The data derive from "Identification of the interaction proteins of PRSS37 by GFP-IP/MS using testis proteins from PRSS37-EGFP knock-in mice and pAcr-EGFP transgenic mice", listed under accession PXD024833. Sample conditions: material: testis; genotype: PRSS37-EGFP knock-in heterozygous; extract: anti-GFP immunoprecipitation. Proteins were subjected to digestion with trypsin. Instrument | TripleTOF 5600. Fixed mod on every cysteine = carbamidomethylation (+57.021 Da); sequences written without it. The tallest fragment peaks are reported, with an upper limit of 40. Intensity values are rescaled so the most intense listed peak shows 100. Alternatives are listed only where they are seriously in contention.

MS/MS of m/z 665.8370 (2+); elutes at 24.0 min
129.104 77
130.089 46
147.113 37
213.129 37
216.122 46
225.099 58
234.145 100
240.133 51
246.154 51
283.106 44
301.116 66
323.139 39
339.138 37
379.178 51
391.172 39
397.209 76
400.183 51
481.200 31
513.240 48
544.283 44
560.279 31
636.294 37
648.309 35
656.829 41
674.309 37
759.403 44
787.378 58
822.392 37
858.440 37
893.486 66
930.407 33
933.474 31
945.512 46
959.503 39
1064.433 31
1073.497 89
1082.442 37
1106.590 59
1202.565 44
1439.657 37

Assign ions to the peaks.
- y2, 234.145
- y1-18, 129.104
- y3, 397.209
- b2-18, 240.133
- y4, 544.283
- y10, 1202.565
- parent-18^2+, 656.829
- y1, 147.113
- b6, 674.309
- y7, 858.440

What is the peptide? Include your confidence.
KENTSNIFYSK (very high, 99%)

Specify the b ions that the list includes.
b6.

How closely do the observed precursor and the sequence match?
A theoretical m/z of 665.8355 puts the error at +2.2 ppm.

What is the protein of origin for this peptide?
Golgin subfamily A member 5 (Golga5, Q9QYE6), residues 28 to 38.